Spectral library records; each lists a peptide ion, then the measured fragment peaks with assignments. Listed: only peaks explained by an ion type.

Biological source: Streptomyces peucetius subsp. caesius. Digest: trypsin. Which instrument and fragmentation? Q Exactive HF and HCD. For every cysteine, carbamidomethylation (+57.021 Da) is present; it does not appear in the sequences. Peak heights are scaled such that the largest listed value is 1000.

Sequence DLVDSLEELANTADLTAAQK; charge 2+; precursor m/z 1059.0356
147.113/117 y1|201.124/1000 a2|203.067/132 DS internal|229.118/957 b2|243.135/148 LE internal|257.162/241 y2-H2O|258.145/261 y2-NH3|259.094/126 EE internal|275.173/232 y2|284.124/142 VDS-H2O internal
298.141/298 DSL-H2O internal|302.135/144 VDS internal|312.156/211 SLE-H2O internal|316.151/128 DSL internal|328.188/368 b3|330.166/115 SLE internal|346.208/477 y3|372.179/168 LEE internal|417.246/666 y4|443.215/231 b4
445.194/159 DSLE internal|459.208/104 SLEE internal|512.232/233 b5-H2O|518.294/595 y5|530.250/249 b5|625.317/216 b6-H2O|631.379/390 y6|643.328/134 b6|746.408/291 y7|772.370/166 b7
817.447/329 y8|901.421/158 b8|918.490/302 y9|1014.513/172 b9|1015.510/262 y10-NH3|1032.534/580 y10|1085.550/156 b10|1086.541/194 y11-NH3|1103.572/844 y11|1216.656/455 y12
1327.681/105 y13-H2O|1345.693/283 y13|1457.728/108 y14-NH3|1474.749/283 y14
Probability correct: 0.99

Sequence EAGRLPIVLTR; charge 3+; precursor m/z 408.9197
86.097/744 imm(L/I)|102.055/104 a1|158.093/99 y1-NH3|173.093/77 a2|175.119/551 y1|185.166/76 IV-CO internal|187.144/76 LT-CO internal|198.603/82 b4-H2O++|213.159/51 IV internal|215.139/84 LT internal
259.140/133 y2-NH3|276.168/271 y2|303.672/72 b6-H2O++|389.250/721 y3|396.199/724 b4-H2O|414.207/64 b4|471.298/48 y4-NH3|488.319/948 y4|509.284/1000 b5-H2O|512.835/139 y9++
527.295/68 b5|548.352/117 y10++|601.404/173 y5|698.461/87 y6|719.423/239 b7-H2O
Probability correct: 0.99

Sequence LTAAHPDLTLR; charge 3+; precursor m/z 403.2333
86.097/1000 imm(L/I)|110.072/852 imm(H)|145.098/58 TA-CO internal|155.081/93 TA-H2O internal|158.093/96 y1-NH3|173.093/64 TA internal|175.119/402 y1|181.108/90 AH-CO internal|187.144/126 a2|197.128/135 b2-H2O
209.103/71 AH internal|213.086/45 PD internal|215.139/142 b2|271.177/42 y2-NH3|280.140/97 AAH internal|288.202/51 y2|357.711/46 y6++|381.190/49 TAAH internal|417.237/75 y7-H2O++|426.240/115 y7++
497.278/59 y9++|502.335/215 y4|617.360/66 y5|714.415/788 y6
Probability correct: 0.99

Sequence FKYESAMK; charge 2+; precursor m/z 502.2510
84.081/241 imm(K-NH3)|104.053/27 imm(M)|120.081/229 imm(F)|129.103/1000 y1-H2O|130.087/63 y1-NH3|136.076/50 imm(Y)|147.113/91 y1|259.144/22 b2-NH3|276.172/46 b2|278.154/72 y2
349.191/24 y3|362.135/27 YES-H2O internal|380.148/21 YES internal|420.202/26 y7-NH3++|428.717/56 y7++|436.222/92 y4|451.183/26 YESA internal|565.267/59 y5|728.329/288 y6|856.425/17 y7
Probability correct: 0.99

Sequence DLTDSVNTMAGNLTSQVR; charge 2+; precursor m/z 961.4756
175.119/630 y1|201.124/517 a2|229.118/391 b2|274.186/269 y2|445.194/146 b4|489.273/187 y4|514.210/192 b5-H2O|532.224/141 b5|590.323/253 y5|703.404/212 y6
817.446/229 y7|874.476/911 y8|945.512/865 y9|1076.554/725 y10|1177.602/464 y11|1274.605/250 y12-NH3|1291.646/1000 y12|1390.685/210 y13|1477.737/191 y14|1592.750/129 y15
Probability correct: 0.90